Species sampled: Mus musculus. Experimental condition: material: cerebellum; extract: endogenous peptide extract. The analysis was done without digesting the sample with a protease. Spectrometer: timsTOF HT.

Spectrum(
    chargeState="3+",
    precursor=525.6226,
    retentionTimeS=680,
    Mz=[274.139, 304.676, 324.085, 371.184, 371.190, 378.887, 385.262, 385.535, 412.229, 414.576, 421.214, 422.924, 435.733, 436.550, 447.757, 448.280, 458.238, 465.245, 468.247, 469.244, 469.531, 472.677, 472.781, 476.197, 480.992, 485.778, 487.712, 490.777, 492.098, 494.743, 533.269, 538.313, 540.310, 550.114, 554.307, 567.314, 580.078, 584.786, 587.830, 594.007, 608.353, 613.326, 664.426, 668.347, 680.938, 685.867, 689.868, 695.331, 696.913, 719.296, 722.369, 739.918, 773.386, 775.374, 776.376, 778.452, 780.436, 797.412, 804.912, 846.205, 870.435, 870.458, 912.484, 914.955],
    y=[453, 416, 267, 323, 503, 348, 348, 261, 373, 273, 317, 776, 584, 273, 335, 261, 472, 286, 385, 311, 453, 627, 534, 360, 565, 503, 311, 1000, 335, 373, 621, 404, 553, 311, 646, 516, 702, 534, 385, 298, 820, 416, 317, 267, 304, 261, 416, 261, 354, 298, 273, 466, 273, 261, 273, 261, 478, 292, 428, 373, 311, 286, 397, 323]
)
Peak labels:
y_3+	274.139
b_6++	304.676
y_4+	371.190
internal-SRPA	412.229
y_9++	435.733
y_5+	468.247
b_10++	485.778
b_11++	554.307
b_6+	608.353
y_14++	689.868
y_8+	773.386
y_9+	870.458
Putative IDs: {"PVSRPAPPPAHPPPSA": 0.99}
Molecular formula: C72H111N21O19 | Precursor error: +6.0 ppm | From protein: Coiled-coil-helix-coiled-coil-helix domain containing 10 (Chchd10, Q7TNL9) | Residues: 12-27 | Protein's organism: Mus musculus | Measured neutral mass: 1573.846 Da